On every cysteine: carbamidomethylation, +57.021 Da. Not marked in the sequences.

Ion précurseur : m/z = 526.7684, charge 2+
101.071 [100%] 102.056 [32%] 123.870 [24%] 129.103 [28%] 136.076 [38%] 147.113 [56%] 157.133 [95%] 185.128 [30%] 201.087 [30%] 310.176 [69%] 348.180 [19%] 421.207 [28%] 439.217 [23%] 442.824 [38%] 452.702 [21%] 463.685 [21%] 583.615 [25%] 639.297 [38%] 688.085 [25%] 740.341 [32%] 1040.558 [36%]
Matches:
- LAQTAEEYK	near certain
Modifications: none
Intensity explained: 74%
Bonds covered: 6 of 8
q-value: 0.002
From protein: Uncharacterized protein (HMPREF9195_00429, A0AA87NTM1)
Location: 520-528
Measured neutral mass: 1051.522 Da
Residues whose order the peaks leave open: L1-A2, A5-E6
Peak labels: 101.071 imm(Q), 102.056 imm(E), 129.103 y1-18, 136.076 imm(Y), 147.113 y1, 157.133 a2, 185.128 b2, 201.087 internal AE, 310.176 y2, 421.207 y3-18, 439.217 y3, 639.297 y5, 740.341 y6

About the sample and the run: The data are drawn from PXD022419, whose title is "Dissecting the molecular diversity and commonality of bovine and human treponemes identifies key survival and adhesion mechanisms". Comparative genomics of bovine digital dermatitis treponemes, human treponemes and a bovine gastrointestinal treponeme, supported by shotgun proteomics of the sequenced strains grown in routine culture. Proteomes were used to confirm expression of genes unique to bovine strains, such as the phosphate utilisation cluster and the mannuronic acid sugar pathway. Sample conditions: material: cell pellet. Digestion of the proteins employed trypsin. The mass spectrometer was Q Exactive.